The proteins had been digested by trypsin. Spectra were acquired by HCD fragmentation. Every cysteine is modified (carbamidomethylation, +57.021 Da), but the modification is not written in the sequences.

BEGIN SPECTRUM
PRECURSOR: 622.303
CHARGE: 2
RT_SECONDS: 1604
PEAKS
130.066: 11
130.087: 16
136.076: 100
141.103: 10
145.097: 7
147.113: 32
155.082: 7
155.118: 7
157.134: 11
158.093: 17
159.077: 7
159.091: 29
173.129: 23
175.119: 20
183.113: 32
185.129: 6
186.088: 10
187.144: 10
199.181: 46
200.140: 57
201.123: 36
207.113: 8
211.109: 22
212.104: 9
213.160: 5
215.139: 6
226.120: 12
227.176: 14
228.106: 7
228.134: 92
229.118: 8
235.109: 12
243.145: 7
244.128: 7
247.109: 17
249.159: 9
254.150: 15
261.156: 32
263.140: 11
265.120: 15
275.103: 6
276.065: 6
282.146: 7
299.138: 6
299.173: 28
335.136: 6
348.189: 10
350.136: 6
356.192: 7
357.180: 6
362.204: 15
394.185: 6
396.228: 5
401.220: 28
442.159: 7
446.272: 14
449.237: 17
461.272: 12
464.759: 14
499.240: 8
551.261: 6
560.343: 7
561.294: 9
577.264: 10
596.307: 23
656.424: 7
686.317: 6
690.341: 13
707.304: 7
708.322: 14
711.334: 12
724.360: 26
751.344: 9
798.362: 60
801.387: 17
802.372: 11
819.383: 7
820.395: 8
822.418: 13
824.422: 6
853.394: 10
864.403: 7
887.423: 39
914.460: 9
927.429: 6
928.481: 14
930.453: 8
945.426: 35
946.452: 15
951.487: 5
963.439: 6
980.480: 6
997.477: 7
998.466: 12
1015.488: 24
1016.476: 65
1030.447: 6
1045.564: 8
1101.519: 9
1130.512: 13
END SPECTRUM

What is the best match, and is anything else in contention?
  LNAFSDFSTNK	0.99

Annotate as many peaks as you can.
147.113: y1
261.156: y2
362.204: y3
449.237: y4
596.307: y5
711.334: y6
798.362: y7
945.426: y8
1016.476: y9
1130.512: y10
228.134: b2
299.173: b3
130.087: y1-NH3
243.145: y2-H2O
244.128: y2-NH3
927.429: y8-H2O
998.466: y9-H2O
211.109: b2-NH3
282.146: b3-NH3
864.403: b8-H2O
200.140: a2
350.136: int. FSD

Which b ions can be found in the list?
b2 and b3.

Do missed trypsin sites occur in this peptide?
None were missed.